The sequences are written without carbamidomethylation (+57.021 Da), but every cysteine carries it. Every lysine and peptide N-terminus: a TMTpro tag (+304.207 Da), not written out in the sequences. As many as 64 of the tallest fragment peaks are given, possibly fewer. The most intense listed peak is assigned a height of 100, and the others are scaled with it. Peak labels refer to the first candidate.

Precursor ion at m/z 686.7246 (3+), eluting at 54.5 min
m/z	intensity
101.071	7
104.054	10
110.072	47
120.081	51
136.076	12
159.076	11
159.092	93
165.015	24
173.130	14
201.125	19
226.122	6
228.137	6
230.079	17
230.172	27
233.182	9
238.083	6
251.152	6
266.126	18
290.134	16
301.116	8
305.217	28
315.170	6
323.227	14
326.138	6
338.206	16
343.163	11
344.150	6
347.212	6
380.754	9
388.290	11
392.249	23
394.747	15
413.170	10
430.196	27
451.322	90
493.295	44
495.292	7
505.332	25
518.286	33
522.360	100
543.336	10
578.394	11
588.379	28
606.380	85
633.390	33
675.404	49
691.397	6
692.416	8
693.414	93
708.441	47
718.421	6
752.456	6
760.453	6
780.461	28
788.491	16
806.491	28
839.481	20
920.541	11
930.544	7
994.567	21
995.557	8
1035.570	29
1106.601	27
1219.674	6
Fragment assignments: 104.054 Imm-M, 159.092 Imm-W, 173.130 int IS-CO, 201.125 int IS, 228.137 int LN, 230.079 int ND, 301.116 int NDA, 305.217 tag ion, 315.170 int SLN, 343.163 int LND, 392.249 b1, 430.196 int SLND, 451.322 y1, 493.295 b2, 505.332 y2-NH3, 522.360 y2, 606.380 b3, 675.404 b4-H2O, 693.414 b4, 708.441 y3, 788.491 b5-H2O, 806.491 b5, 839.481 y4, 920.541 b6, 1035.570 b7, 1106.601 b8
Interpretation: STISLNDALMWAK
P(correct): 0.99
Alternatives: nothing close
Modifications: only the fixed ones | Formula: C80[13C]14H154N18[15N]4O26S | Calculated monoisotopic mass: 2057.1476 Da | Explained intensity: 63% | Bond coverage: 12 of 12 | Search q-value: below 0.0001 | Source protein: WD repeat domain 17 (Wdr17, E9Q271) | Protein positions: 1294-1306 | Species: Mus musculus | Neutral mass: 2057.152 Da

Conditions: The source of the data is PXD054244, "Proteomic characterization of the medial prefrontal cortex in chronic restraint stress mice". Sample species: Mus musculus. Sample details: material: medial prefrontal cortex. The enzyme used for digestion was trypsin. Acquisition was done on Orbitrap Fusion Lumos.